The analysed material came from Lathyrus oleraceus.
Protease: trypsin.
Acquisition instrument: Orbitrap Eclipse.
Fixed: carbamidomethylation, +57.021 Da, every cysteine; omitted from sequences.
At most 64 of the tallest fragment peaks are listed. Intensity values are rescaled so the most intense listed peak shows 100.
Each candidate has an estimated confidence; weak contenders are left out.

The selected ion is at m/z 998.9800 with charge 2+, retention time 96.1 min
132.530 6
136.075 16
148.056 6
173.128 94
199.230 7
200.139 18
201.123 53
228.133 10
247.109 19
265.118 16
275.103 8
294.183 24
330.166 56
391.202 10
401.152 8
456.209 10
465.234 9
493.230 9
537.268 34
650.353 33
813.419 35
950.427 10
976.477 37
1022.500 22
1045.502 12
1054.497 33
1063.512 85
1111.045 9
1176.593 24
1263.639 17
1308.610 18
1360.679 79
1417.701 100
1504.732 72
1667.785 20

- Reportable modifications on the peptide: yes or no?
  No reportable modification.

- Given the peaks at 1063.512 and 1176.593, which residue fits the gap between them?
  Taking the difference yields 113.081, in agreement with leucine or isoleucine (L/I), residue mass 113.084.

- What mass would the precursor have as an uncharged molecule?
  1995.945 Da; that is (m/z − 1.00728) times 2.

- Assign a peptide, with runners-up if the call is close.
  TVEYSGPSLSYYINEFK (0.99)

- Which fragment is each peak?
  1417.70 y12, 173.13 a2, 1063.51 y8, 1360.68 y11, 1504.73 y13, 330.17 b3, 201.12 b2, 976.48 y7, 813.42 y6, 537.27 y4, 650.35 y5, 1176.59 y9, 294.18 y2, 1667.79 y14, 200.14 internal IN-CO, 136.08 Imm-Y, 1045.50 y8-H2O, 228.13 internal IN, 465.23 a4, 493.23 b4